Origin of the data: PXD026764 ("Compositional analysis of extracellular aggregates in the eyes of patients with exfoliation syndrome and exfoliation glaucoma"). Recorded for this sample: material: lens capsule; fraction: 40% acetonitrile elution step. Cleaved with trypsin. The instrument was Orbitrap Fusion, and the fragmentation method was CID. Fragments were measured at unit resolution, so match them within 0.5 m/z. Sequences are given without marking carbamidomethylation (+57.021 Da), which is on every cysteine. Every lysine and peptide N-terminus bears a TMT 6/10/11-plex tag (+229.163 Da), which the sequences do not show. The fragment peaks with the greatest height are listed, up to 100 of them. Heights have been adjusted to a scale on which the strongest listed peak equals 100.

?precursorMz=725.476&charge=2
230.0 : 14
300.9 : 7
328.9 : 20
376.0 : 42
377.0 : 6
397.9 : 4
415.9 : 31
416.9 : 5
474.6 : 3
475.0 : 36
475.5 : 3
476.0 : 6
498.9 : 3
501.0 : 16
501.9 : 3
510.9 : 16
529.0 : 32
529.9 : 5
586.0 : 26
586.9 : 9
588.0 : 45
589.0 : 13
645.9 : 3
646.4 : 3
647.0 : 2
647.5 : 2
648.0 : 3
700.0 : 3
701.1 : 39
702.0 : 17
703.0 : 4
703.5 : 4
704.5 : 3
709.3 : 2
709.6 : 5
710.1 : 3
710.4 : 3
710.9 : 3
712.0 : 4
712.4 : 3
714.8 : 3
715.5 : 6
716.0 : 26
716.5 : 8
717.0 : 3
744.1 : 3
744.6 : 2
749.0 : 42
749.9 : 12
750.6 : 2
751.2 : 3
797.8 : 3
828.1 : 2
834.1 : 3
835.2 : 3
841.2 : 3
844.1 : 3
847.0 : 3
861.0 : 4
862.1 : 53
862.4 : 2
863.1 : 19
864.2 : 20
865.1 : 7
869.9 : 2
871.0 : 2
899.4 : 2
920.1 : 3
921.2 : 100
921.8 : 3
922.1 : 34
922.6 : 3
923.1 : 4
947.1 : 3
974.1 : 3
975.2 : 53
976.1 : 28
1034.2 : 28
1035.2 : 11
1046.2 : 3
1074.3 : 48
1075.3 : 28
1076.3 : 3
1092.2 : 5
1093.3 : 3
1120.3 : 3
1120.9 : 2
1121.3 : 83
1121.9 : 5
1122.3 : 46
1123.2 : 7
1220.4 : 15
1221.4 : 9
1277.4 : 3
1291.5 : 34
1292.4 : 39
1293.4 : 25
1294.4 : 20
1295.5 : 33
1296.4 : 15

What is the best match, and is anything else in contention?
VSIGYLLVK, very strong

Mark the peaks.
y1: 376.0
y2: 475.0
y3: 588.0
y4: 701.1
y5: 864.2
y6: 921.2
y7: 1034.2
y8: 1121.3
b1: 328.9
b2: 415.9
b3: 529.0
b4: 586.0
b5: 749.0
b6: 862.1
b7: 975.2
b8: 1074.3
b2-H2O: 397.9
b3-H2O: 510.9
b6-H2O: 844.1
a1: 300.9
a3: 501.0
a6: 834.1
prec-H2O++: 716.0
y1 M+1: 377.0
b2 M+1: 416.9
b3 M+1: 529.9
b4 M+1: 586.9
y3 M+1: 589.0
y4 M+1: 702.0
b5 M+1: 749.9
y5 M+1: 865.1
b7 M+1: 976.1
y7 M+1: 1035.2
b8 M+1: 1075.3

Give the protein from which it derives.
Collagen alpha-2(IV) chain (COL4A2, P08572), residues 1486 to 1494.

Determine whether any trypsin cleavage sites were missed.
Missed sites: 0.

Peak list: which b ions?
b1, b2, b3, b4, b5, b6, b7 and b8.